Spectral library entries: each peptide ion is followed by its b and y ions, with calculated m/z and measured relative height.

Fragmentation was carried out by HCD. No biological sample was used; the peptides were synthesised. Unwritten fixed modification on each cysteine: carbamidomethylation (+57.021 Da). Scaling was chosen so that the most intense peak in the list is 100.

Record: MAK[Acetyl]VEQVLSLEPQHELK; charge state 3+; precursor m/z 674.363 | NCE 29
[
147.11;10 y1+
203.08;14 b2+
260.20;12 y2+
301.15;2 b5++
365.18;11 b6++
373.19;66 b3+
376.21;17 y6++
389.24;4 y3+
414.72;11 b7++
471.26;8 b8++
472.26;17 b4+
497.27;5 y8++
514.78;7 b9++
526.30;13 y4+
540.79;8 y9++
597.33;7 y10++
601.30;12 b5+
646.86;4 y11++
654.36;5 y5+
710.89;4 y12++
729.36;34 b6+
751.41;100 y6+
775.41;16 y13++
824.95;23 y14++
828.43;34 b7+
880.45;33 y7+
881.45;15 b15++
910.00;15 y15++
941.51;4 b8+
945.52;10 y16++
993.54;23 y8+
1028.54;4 b9+
1080.57;66 y9+
1193.65;30 y10+
1292.72;8 y11+
]

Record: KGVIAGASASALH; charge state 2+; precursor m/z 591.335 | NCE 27
[
156.08;100 y1+
186.12;3 b2+
269.16;14 y2+
285.19;14 b3+
340.20;3 y3+
398.28;18 b4+
421.74;3 b10++
427.23;4 y4+
469.31;18 b5+
498.27;2 y5+
526.33;3 b6+
585.30;7 y6+
597.37;7 b7+
656.34;2 y7+
684.40;3 b8+
713.36;28 y8+
755.44;4 b9+
784.39;31 y9+
842.47;4 b10+
897.48;17 y10+
913.51;21 b11+
996.55;3 y11+
1026.59;77 b12+
1053.57;16 y12+
]

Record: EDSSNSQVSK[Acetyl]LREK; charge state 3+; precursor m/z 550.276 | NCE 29
[
147.11;3 y1+
245.08;7 b2+
273.17;2 y4++
276.16;2 y2+
358.23;4 y5++
401.74;23 y6++
432.26;5 y3+
451.28;20 y7++
515.31;15 y8++
545.34;10 y4+
558.82;100 y9++
615.84;99 y10++
659.36;74 y11++
702.88;86 y12++
715.45;6 y5+
760.39;23 y13++
802.48;31 y6+
901.55;16 y7+
1029.61;3 y8+
1116.64;2 y9+
]

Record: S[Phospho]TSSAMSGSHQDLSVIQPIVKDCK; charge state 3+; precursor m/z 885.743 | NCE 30
[
147.11;4 y1+
269.05;6 b2+
307.14;23 y2+
422.17;8 y3+
430.24;17 y7++
550.27;15 y4+
550.81;3 y9++
649.33;12 y5+
762.42;4 y6+
859.47;100 y7+
933.99;3 y16++
962.50;8 y17++
987.53;12 y8+
1006.02;11 y18++
1071.54;15 y19++
1100.61;16 y9+
1107.06;8 y20++
1150.57;9 y21++
1194.09;5 y22++
1286.71;3 y11+
]

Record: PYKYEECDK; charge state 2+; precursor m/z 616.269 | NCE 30
[
147.11;10 y1+
261.12;37 b2+
262.14;8 y2+
389.22;13 b3+
422.17;15 y3+
486.21;33 y7++
543.22;4 b8++
551.21;15 y4+
552.28;9 b4+
567.74;32 y8++
680.26;27 y5+
681.32;2 b5+
810.37;4 b6+
843.32;100 y6+
970.40;3 b7+
971.41;90 y7+
1085.42;9 b8+
1134.48;33 y8+
]

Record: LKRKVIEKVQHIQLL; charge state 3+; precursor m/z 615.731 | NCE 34
[
132.10;26 y1+
245.19;23 y2+
313.23;5 b5++
369.77;16 b6++
434.29;12 b7++
498.34;12 b8++
547.87;6 b9++
611.90;7 b10++
623.39;4 y5+
625.45;11 b5+
680.43;100 b11++
736.97;63 b12++
738.53;8 b6+
801.00;43 b13++
857.55;9 b14++
867.58;17 b7+
]

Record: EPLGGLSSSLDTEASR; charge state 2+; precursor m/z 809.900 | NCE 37
[
175.12;15 y1+
227.10;10 b2+
262.15;7 y2+
333.19;23 y3+
340.19;4 b3+
397.21;2 b4+
454.23;2 b5+
462.23;9 y4+
563.28;66 y5+
567.31;2 b6+
678.31;24 y6+
745.38;2 y15++
791.39;15 y7+
878.42;29 y8+
965.45;50 y9+
1052.49;100 y10+
1165.57;18 y11+
1222.59;23 y12+
1279.61;53 y13+
1392.70;16 y14+
]